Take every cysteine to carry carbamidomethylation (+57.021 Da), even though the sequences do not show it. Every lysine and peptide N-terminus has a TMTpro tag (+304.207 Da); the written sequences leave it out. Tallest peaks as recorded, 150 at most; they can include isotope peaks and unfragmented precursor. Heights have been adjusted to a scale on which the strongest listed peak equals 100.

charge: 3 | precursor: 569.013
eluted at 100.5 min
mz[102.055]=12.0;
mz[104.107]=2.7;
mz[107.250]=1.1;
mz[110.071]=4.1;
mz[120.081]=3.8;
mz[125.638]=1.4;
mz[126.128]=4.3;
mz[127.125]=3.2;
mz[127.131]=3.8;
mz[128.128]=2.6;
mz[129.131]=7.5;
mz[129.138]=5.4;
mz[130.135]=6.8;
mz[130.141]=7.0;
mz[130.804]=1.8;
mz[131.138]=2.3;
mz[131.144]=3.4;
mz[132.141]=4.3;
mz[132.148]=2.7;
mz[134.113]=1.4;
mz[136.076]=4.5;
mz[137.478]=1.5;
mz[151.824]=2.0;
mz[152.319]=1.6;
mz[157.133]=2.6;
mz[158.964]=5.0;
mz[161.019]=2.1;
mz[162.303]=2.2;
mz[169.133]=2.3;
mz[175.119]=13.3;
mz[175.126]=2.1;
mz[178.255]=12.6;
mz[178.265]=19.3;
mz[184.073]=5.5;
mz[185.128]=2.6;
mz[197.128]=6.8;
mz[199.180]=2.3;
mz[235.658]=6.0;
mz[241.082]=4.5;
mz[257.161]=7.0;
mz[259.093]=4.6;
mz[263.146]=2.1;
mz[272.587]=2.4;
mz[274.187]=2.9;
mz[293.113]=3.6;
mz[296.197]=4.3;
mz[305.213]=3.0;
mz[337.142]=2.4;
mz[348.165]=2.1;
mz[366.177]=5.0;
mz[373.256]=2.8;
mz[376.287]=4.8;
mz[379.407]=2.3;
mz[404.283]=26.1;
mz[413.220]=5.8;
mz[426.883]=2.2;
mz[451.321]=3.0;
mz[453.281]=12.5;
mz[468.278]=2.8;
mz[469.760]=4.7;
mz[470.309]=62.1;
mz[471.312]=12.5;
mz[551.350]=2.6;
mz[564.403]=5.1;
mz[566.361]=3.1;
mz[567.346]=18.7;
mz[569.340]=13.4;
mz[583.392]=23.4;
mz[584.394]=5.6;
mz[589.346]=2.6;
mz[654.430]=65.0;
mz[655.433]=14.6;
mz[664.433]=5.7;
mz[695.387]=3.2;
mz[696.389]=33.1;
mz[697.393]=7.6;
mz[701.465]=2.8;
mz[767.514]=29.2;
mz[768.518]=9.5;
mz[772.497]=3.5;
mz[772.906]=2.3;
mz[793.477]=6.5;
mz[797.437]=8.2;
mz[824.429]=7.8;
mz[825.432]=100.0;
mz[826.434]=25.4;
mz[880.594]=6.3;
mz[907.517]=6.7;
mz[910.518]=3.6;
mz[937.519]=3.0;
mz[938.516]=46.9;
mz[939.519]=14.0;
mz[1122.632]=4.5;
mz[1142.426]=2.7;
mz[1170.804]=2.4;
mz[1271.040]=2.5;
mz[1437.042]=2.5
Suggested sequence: VYEELLAIPVVR
How sure: 0.99
Competing matches: -
Formula: C74[13C]7H134N16[15N]2O21
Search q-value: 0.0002
Taxon: Mus musculus
Precursor neutral mass: 1704.017 Da
Fragment matches:
m/z 175.12: y1
m/z 274.19: y2
m/z 373.26: y3
m/z 470.31: y4
m/z 235.66: y4^2
m/z 583.39: y5
m/z 654.43: y6
m/z 767.51: y7
m/z 880.59: y8
m/z 404.28: b1
m/z 567.35: b2
m/z 696.39: b3
m/z 825.43: b4
m/z 938.52: b5
m/z 1122.63: b7
m/z 257.16: y2-17
m/z 453.28: y4-17
m/z 566.36: y5-17
m/z 376.29: a1
m/z 797.44: a4
m/z 910.52: a5
m/z 157.13: LA-28 internal
m/z 169.13: PV-28 internal
m/z 185.13: LA internal
m/z 197.13: PV internal
m/z 241.08: EE-18 internal
m/z 259.09: EE internal
m/z 293.11: YE internal
m/z 296.20: PVV internal
m/z 102.06: imm E
m/z 136.08: imm Y
m/z 305.21: tag ion
m/z 126.13: tag reporter
m/z 127.13: tag reporter
m/z 127.13: tag reporter
m/z 128.13: tag reporter
m/z 129.13: tag reporter
m/z 129.14: tag reporter
m/z 130.14: tag reporter
m/z 130.14: tag reporter
m/z 131.14: tag reporter
m/z 131.14: tag reporter
m/z 132.14: tag reporter
m/z 132.15: tag reporter
m/z 471.31: y4+i
m/z 584.39: y5+i
m/z 655.43: y6+i
m/z 697.39: b3+i
m/z 768.52: y7+i
m/z 826.43: b4+i
m/z 939.52: b5+i

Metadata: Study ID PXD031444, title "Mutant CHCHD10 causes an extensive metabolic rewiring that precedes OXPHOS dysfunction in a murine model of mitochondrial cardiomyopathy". Material from Mus musculus was analysed. The sample: material: heart. Proteins were cut into peptides with trypsin. Instrument: Orbitrap Fusion Lumos, HCD.